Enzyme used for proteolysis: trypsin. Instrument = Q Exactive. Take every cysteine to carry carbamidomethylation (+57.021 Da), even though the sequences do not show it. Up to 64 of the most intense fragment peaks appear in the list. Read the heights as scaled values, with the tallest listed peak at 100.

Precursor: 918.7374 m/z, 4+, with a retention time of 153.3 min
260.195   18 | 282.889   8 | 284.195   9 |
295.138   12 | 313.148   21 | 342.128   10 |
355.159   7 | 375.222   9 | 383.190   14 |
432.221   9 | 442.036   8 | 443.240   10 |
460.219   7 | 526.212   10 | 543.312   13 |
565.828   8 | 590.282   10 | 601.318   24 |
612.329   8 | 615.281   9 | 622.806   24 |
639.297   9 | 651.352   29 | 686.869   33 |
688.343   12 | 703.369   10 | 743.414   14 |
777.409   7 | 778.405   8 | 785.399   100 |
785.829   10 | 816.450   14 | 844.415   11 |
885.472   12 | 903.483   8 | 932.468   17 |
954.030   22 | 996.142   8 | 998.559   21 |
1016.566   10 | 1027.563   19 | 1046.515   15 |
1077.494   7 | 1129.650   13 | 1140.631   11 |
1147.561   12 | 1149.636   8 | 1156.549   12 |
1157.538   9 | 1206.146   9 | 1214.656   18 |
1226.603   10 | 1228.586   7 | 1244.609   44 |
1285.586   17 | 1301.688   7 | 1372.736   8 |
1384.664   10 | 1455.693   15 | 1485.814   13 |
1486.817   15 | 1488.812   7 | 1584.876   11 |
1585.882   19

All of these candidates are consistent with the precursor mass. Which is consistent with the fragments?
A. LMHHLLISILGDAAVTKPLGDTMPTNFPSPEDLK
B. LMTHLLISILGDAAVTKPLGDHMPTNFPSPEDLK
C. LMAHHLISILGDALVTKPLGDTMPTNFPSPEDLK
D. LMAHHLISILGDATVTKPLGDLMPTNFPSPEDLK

LMAHHLISILGDALVTKPLGDTMPTNFPSPEDLK, labeled C.

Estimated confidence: almost certain
Peak labels:
260.20 y2
375.22 y3
601.32 y5
688.34 y6
785.40 y7
932.47 y8
1046.52 y9
1147.56 y10
1244.61 y11
622.81 y11^2+
590.28 b5
703.37 b6
816.45 b7
903.48 b8
1016.57 b9
1129.65 b10
1301.69 b12
651.35 b12^2+
1372.74 b13
686.87 b13^2+
1485.81 b14
743.41 b14^2+
1584.88 b15
1214.66 b23^2+
1226.60 y11-H2O
885.47 b8-H2O
443.24 b8-H2O^2+
998.56 b9-H2O
1140.63 b22-NH3^2+
1206.15 b23-NH3^2+
284.20 int(ILG)
295.14 int(PTN-H2O)
313.15 int(PTN)
342.13 int(PED)
383.19 int(PLGD)
460.22 int(PTNF)
526.21 int(PSPED)
615.28 int(PLGDTM)
639.30 int(PSPEDL)
1486.82 b14 13C
1585.88 b15 13C